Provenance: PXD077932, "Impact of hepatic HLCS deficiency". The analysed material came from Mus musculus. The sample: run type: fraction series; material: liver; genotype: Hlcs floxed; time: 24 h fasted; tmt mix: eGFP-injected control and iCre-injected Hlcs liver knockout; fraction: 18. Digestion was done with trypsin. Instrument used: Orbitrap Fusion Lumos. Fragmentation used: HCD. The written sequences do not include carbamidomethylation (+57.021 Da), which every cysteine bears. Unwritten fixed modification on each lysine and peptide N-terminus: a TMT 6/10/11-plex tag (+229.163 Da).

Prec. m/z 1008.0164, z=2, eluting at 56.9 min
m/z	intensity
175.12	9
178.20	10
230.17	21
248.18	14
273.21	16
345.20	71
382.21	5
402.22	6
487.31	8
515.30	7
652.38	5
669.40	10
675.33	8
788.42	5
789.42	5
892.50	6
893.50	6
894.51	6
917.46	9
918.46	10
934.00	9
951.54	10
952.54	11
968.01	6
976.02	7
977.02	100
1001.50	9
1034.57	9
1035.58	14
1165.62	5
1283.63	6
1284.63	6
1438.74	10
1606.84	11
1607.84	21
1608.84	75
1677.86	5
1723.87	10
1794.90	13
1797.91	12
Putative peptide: N(deam)GICLEM(ox)GPQPQGVLR
Posterior probability: 0.99
PTMs: deamidation on N1 and oxidation on M7
Formula: C82[13C]4H144N23[15N]O27S2
Monoisotopic mass: 2014.0179 Da
Share of listed intensity explained: 40%
Bonds covered: 10 of 15
From protein: N-acyl-aromatic-L-amino acid amidohydrolase (carboxylate-forming) (Acy3, Q91XE4)
Residues: 172-187
Taxon: Mus musculus
Fragment ions:
175.12	9	y1
178.20	10	n/a
230.17	21	whole tag
248.18	14	n/a
273.21	16	n/a
345.20	71	b1
382.21	5	int(PQGV)
402.22	6	b2
487.31	8	a3
515.30	7	b3
652.38	5	y6-NH3
669.40	10	y6
675.33	8	b4
788.42	5	b5
789.42	5	b5 iso1
892.50	6	n/a
893.50	6	n/a
894.51	6	y8
917.46	9	b6
918.46	10	b6 iso1
934.00	9	n/a
951.54	10	y9
952.54	11	y9 iso1
968.01	6	n/a
976.02	7	p-CH4SO++
977.02	100	n/a
1001.50	9	n/a
1034.57	9	y10-CH4SO
1035.58	14	n/a
1165.62	5	n/a
1283.63	6	n/a
1284.63	6	n/a
1438.74	10	n/a
1606.84	11	y15-CH4SO
1607.84	21	n/a
1608.84	75	n/a
1677.86	5	n/a
1723.87	10	n/a
1794.90	13	n/a
1797.91	12	n/a